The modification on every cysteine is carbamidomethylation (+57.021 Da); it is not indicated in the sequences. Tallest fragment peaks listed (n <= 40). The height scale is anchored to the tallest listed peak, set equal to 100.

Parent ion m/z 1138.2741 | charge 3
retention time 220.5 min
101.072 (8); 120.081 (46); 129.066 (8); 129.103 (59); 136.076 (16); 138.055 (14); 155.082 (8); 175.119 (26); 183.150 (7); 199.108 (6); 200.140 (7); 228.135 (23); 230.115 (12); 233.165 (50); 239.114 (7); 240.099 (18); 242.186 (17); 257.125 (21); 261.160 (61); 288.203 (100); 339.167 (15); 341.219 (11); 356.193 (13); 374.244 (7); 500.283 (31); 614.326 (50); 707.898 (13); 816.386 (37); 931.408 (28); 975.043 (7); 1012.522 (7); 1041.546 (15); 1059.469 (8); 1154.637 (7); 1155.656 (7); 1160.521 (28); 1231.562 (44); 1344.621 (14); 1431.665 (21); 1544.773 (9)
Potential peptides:
#1 LFLKKPSETQELVQQVLSLATQDSDNPDLR, 99%
Mods: none | Theoretical neutral mass: 3411.7886 Da | Backbone bonds with an ion: 14 of 29 | Source protein: AP-2 complex subunit beta (AP2B1, P63010) | Organism: Homo sapiens | Order taken from the database: L1-F2, K4-L12, V13-V16, S18-L19, S24-D25, P27-D28
Peak annotations:
  288.20 y2
  261.16 b2
  614.33 y5
  233.17 a2
  120.08 imm. F
  1231.56 y11
  816.39 y7
  500.28 y4
  1160.52 y10
  931.41 y8
  175.12 y1
  228.14 int VQ
  1431.67 y13
  257.13 int QQ
  242.19 int LK
  356.19 int VQQ
  707.90 b12++
  230.12 int TQ
  341.22 int LVQ
  1544.77 y14
  101.07 imm. Q
  1059.47 y9
  200.14 int VQ-CO
  374.24 b3

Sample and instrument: Origin (species): Homo sapiens. The digesting enzyme was trypsin. The spectra were recorded with HCD fragmentation.